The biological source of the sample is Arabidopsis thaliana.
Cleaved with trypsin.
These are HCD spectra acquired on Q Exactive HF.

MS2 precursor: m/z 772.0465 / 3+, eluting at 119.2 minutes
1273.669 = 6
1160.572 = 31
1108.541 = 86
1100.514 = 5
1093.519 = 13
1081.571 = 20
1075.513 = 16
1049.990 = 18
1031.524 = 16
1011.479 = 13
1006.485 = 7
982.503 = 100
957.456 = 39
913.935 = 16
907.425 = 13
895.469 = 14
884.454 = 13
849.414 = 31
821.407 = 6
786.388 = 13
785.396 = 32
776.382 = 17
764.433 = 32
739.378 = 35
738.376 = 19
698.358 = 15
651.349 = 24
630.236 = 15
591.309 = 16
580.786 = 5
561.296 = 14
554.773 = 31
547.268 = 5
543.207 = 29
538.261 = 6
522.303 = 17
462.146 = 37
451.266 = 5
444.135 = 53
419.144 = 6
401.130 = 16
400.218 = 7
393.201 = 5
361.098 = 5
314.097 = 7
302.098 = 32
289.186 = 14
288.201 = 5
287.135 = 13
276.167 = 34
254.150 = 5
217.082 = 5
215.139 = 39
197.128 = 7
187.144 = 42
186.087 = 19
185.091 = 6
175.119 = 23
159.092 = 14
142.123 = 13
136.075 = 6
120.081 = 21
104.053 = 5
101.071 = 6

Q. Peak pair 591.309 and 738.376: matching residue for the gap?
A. The distance between the peaks is 147.067, which fits the residue mass of phenylalanine (F), 147.068.

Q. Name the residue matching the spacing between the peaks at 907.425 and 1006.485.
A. Spacing 99.060 -> valine (V), residue mass 99.068.

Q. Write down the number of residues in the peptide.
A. 19 amino acid residues.

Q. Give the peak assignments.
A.
175.119  y1
276.167  y2
591.309  y5
738.376  y6
1011.479  y8
1108.541  y9
554.773  y9++
776.382  b6
907.425  b7
1006.485  b8
1093.519  b9
547.268  b9++
185.091  b3-H2O++
1075.513  b9-H2O
538.261  b9-H2O++
104.053  imm. M
120.081  imm. F
159.092  imm. W

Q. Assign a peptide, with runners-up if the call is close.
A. KEELFEMVSIPSWFTVDTR (confidence 0.90)
Likely co-fragmented peptide: LTGQSEGYGFIEFVSHSVAER (3+, m/z 771.71): b2 215.139, b4 400.218, y5 561.296, y6 698.358, y8 884.454, y9 1031.524, y10 1160.572